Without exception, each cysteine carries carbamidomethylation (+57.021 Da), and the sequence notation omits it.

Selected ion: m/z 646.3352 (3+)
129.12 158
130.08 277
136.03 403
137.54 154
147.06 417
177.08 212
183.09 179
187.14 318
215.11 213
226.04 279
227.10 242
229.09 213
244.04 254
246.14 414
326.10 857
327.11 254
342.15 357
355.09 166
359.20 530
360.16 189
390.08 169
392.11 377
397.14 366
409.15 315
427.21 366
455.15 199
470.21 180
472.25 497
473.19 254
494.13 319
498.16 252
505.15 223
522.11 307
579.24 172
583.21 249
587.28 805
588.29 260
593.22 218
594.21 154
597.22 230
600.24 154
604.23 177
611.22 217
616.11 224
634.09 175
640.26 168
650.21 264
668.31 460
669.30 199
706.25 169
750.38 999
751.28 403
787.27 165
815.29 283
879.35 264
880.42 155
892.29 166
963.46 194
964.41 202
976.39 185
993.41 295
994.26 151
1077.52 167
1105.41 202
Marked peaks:
147.06 → y1+
246.14 → y2+
359.20 → y3+
472.25 → y4+
587.28 → y5+
750.38 → y6+
879.35 → y7+
993.41 → y8+
397.14 → b4+
498.16 → b5+
611.22 → b6+
668.31 → b7+
815.29 → b8+
229.09 → y2-NH3+
342.15 → y3-NH3+
976.39 → y8-NH3+
593.22 → b6-H2O+
650.21 → b7-H2O+
470.21 → a5+
136.03 → imm(Y)
360.16 → y3+ iso1
588.29 → y5+ iso1
669.30 → b7+ iso1
751.28 → y6+ iso1
880.42 → y7+ iso1
994.26 → y8+ iso1
ID: APLDTLGFENEYDILVK
Reliability: very high, 99%
Modified residues: none
Formula: C89H137N19O29
Share of listed intensity explained: 50%
Cleavages seen: 13 of 16
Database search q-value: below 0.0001
Protein: Small ribosomal subunit protein uS9 (rpsI, Q110D5)
Residues: 56-72
Taxon: Trichodesmium erythraeum
Order not fixed by the main ion series: A1-D4

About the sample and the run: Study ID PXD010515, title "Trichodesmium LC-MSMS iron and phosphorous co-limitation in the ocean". Sample origin: Trichodesmium erythraeum IMS101. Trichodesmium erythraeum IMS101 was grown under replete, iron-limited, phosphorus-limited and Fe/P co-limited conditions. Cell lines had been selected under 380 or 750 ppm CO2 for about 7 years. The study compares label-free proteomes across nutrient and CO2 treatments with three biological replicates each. Conditions of this sample: strain: IMS101. The digesting enzyme was trypsin. MS/MS acquired on Orbitrap Fusion. Fragment tolerance: 0.5 m/z.